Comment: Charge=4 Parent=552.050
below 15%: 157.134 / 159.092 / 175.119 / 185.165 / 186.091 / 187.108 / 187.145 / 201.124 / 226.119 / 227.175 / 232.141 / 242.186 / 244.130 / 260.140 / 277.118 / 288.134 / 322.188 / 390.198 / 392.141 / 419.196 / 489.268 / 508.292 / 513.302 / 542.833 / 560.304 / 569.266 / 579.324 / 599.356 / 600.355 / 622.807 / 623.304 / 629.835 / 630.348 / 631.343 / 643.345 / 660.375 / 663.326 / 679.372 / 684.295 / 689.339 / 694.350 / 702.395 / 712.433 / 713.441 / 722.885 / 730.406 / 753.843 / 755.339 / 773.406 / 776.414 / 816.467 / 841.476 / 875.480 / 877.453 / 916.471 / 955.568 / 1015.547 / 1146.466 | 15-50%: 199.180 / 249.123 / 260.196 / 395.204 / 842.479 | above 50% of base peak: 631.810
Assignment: KIPSSFTSVDKVNIEAVGGEK
Confidence: very strong
Other possibilities: none
Mods: none
Formula: C97H161N25O33
Theoretical neutral mass: 2204.1689 Da
Bonds covered: 12 of 20
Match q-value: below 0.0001
Protein: Terminal uridylyltransferase 4 (TUT4, Q5TAX3)
Residues: 183-203
Organism: Homo sapiens
Observed mass: 2204.171 Da
Order not fixed by the main ion series: K1-I2, P3-S5, D10-K11, N13-I14, G18-K21
Peak identities: 390.198 is y4 | 560.304 is y6 | 689.339 is y7 | 722.885 is y14^2+ | 916.471 is y9 | 629.835 is y12^2+ | 773.406 is y15^2+ | 1015.547 is y10 | 242.186 is b2 | 660.375 is b6 | 489.268 is y5 | 643.345 is b6-NH3 | 513.302 is b5 | 679.372 is y13^2+
Likely co-fragmented peptide: FEDPRDAEDAIYGR, charge 3, m/z 551.92; its peaks: 175.119 is y1 | 232.141 is y2 | 277.118 is b2 | 395.204 is y3 | 579.324 is y5 | 694.350 is y6 | 1146.466 is b10

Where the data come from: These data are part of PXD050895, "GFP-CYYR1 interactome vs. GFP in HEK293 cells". Taxon: Homo sapiens. Sample details: strain: HEK293; material: cell lysate; extract: GFP-Trap affinity pull-down. Digestion of the proteins employed trypsin. Fragmentation: HCD; instrument: Q Exactive HF-X.